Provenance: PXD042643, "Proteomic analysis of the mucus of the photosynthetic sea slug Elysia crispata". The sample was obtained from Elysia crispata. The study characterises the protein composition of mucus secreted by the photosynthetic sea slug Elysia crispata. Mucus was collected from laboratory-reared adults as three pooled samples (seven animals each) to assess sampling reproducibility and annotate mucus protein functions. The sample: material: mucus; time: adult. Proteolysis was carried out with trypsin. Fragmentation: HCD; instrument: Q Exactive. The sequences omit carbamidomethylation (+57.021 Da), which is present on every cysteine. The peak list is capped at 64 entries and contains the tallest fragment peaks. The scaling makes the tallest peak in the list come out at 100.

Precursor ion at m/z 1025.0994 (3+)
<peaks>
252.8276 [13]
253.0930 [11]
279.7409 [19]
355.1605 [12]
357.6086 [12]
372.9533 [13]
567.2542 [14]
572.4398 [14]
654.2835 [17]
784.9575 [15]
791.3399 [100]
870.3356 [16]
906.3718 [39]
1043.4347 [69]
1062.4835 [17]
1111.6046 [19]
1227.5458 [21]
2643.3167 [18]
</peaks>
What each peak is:
567.25	y4
654.28	y5
791.34	y6
906.37	y7
1043.43	y8
1227.55	y10
253.09	internal HD
Candidate sequences:
  GLDNYDSNSHTSNYFMAIHDHSNYDR	tentative, 60%
  none of these	tentative, 40%
Neutral mass: 3072.276 Da